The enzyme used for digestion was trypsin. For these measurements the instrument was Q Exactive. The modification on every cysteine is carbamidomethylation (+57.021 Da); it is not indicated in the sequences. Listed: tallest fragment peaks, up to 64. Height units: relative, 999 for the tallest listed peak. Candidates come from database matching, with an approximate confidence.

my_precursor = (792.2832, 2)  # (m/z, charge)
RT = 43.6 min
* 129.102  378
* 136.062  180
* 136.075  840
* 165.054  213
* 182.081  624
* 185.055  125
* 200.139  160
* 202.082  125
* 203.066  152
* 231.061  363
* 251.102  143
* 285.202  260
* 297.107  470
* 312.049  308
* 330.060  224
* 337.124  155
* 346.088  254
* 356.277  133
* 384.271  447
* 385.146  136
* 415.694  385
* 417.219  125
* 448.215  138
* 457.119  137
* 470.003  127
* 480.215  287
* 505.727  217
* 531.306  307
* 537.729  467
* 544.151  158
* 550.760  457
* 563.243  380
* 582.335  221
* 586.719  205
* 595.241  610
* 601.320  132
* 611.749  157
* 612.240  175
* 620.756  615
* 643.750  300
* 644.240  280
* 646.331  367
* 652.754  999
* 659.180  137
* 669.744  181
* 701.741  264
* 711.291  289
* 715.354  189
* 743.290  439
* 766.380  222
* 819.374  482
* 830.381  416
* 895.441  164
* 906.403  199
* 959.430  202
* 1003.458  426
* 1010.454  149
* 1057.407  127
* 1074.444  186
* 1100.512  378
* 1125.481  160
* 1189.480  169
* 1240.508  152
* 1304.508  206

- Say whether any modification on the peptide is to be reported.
  Yes. To be listed: oxidation on M4 and phosphorylation on S6.

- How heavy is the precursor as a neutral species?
  1582.552 Da. Working: subtract the proton mass 1.00728 from the m/z, then multiply by 2.

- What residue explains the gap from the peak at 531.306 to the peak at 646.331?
  The peaks are 115.025 apart, matching aspartate (D) with residue mass 115.027.

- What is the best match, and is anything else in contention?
  1. RKVM(ox)DS(ph)DEDDDY: very high, 99%

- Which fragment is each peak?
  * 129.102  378 [?]
* 136.062  180 [?]
* 136.075  840 [Y immonium]
* 165.054  213 [?]
* 182.081  624 [y1]
* 185.055  125 [?]
* 200.139  160 [?]
* 202.082  125 [?]
* 203.066  152 [int. DD-CO]
* 231.061  363 [int. DD]
* 251.102  143 [?]
* 285.202  260 [b2]
* 297.107  470 [y2]
* 312.049  308 [?]
* 330.060  224 [?]
* 337.124  155 [?]
* 346.088  254 [int. DDD]
* 356.277  133 [a3]
* 384.271  447 [b3]
* 385.146  136 [?]
* 415.694  385 [b7-H3PO4++]
* 417.219  125 [?]
* 448.215  138 [?]
* 457.119  137 [?]
* 470.003  127 [?]
* 480.215  287 [b8-H3PO4++]
* 505.727  217 [?]
* 531.306  307 [b4]
* 537.729  467 [b9-H3PO4++]
* 544.151  158 [?]
* 550.760  457 [?]
* 563.243  380 [?]
* 582.335  221 [b5-CH4SO]
* 586.719  205 [b9++]
* 595.241  610 [b10-H3PO4++]
* 601.320  132 [?]
* 611.749  157 [?]
* 612.240  175 [?]
* 620.756  615 [?]
* 643.750  300 [?]
* 644.240  280 [?]
* 646.331  367 [b5]
* 652.754  999 [b11-H3PO4++]
* 659.180  137 [?]
* 669.744  181 [?]
* 701.741  264 [b11++]
* 711.291  289 [?]
* 715.354  189 [b6-H3PO4]
* 743.290  439 [p-H3PO4++]
* 766.380  222 [?]
* 819.374  482 [?]
* 830.381  416 [b7-H3PO4]
* 895.441  164 [?]
* 906.403  199 [?]
* 959.430  202 [b8-H3PO4]
* 1003.458  426 [?]
* 1010.454  149 [?]
* 1057.407  127 [b8]
* 1074.444  186 [b9-H3PO4]
* 1100.512  378 [?]
* 1125.481  160 [?]
* 1189.480  169 [b10-H3PO4]
* 1240.508  152 [?]
* 1304.508  206 [b11-H3PO4]

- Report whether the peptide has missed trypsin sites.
  Missed after R1 and K2; count 2.